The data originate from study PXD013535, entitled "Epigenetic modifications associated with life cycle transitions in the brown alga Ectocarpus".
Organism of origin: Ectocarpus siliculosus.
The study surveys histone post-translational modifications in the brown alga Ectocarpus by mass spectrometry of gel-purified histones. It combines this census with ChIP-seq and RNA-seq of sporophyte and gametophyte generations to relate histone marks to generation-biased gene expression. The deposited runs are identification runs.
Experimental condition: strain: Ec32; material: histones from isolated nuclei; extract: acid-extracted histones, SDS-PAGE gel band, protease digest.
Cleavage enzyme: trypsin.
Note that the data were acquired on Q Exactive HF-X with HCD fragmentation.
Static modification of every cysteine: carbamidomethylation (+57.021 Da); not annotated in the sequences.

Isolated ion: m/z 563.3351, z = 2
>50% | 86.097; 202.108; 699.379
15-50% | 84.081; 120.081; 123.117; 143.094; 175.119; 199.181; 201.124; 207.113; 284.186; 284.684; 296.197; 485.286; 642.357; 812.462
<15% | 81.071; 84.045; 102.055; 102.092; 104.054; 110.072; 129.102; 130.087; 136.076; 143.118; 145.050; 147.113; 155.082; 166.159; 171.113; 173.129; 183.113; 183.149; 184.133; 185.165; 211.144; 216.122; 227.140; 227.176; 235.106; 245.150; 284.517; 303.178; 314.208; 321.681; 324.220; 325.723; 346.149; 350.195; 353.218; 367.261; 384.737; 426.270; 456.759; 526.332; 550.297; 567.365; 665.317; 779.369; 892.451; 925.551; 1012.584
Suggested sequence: LSLIGPLEAGR
Confidence in the match: confident
Also possible: none in contention
Elemental formula: C50H88N14O15
Monoisotopic mass: 1124.6554 Da
Precursor mass error: +0.3 ppm
Explained intensity: 47%
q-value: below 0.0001
Measured neutral mass: 1124.656 Da
Residues whose order the peaks leave open: P6-E8, A9-G10
Fragment matches:
- 84.05: Imm-E-H2O
- 86.10: Imm-L/I
- 102.06: Imm-E
- 143.12: int. IG-CO
- 155.08: int. GP
- 171.11: int. IG
- 173.13: a(2)
- 175.12: y(1)
- 183.11: b(2)-H2O
- 183.15: int. PL-CO
- 199.18: int. LI-CO
- 201.12: b(2)
- 211.14: int. PL
- 227.18: int. LI
- 296.20: b(3)-H2O
- 303.18: y(3)
- 314.21: b(3)
- 321.68: y(6)++
- 350.20: y(7)++
- 642.36: y(6)
- 699.38: y(7)
- 812.46: y(8)
- 925.55: y(9)
- 1012.58: y(10)